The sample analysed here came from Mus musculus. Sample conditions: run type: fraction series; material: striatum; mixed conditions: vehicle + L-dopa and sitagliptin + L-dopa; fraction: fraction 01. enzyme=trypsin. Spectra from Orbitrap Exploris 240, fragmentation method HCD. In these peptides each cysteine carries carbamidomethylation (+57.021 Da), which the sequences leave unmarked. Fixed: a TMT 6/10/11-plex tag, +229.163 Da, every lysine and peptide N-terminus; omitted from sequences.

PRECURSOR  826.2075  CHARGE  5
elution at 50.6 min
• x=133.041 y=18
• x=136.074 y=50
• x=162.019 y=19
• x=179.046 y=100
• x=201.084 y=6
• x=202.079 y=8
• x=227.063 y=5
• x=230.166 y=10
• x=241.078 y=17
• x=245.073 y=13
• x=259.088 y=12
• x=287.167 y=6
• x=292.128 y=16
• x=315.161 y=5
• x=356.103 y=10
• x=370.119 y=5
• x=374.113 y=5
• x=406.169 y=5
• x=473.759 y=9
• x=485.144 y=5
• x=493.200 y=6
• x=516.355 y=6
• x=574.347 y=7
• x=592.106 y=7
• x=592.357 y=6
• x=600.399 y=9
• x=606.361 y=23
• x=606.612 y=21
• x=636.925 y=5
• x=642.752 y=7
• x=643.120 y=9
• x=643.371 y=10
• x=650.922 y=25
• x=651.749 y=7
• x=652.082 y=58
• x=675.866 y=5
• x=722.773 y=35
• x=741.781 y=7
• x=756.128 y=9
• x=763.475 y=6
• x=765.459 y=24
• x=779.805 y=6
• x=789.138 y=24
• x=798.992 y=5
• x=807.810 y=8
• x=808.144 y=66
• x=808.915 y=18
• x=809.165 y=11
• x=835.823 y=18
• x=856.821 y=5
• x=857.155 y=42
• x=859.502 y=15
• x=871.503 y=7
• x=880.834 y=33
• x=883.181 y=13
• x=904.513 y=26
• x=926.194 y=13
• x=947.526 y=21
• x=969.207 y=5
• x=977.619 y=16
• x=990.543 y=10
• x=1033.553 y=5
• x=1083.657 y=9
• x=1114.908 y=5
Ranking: {"KKSPATPQAKPDGAAGM[Oxidation]AAEEEEDEYSGGLC": "firm, 99%"}
Mods: oxidation on M17 | Formula: C164[13C]16H288N40[15N]4O61S2 | Monoisotopic mass: 4126.0646 Da | Share of listed intensity explained: 72% | Source protein: Gamma-soluble NSF attachment protein (Napg, Q9CWZ7) | Organism: Mus musculus
Assignments: y1 = 179.046, y2 = 292.128, y4 = 406.169, y5 = 493.200, b3++ = 516.355, b5++ = 600.399, b6++ = 650.922, b8++ = 763.475, b9++ = 798.992, b10++ = 977.619, b10+++ = 652.082, b12++ = 1083.657, b12+++ = 722.773, b13+++ = 741.781, b14+++ = 765.459, b15+++ = 789.138, b16+++ = 808.144, b17+++ = 857.155, b18+++ = 880.834, b19+++ = 904.513, b20+++ = 947.526, b21+++ = 990.543, b22+++ = 1033.553, b24+++ = 1114.908, int. AE = 201.084, int. SGG = 202.079, int. ED-H2O = 227.063, int. EE-H2O = 241.078, int. ED = 245.073, int. EE = 259.088, int. SGGL = 315.161, int. EED-H2O = 356.103, int. EED = 374.113, imm. C(cam) = 133.041, imm. Y = 136.074, whole tag = 230.166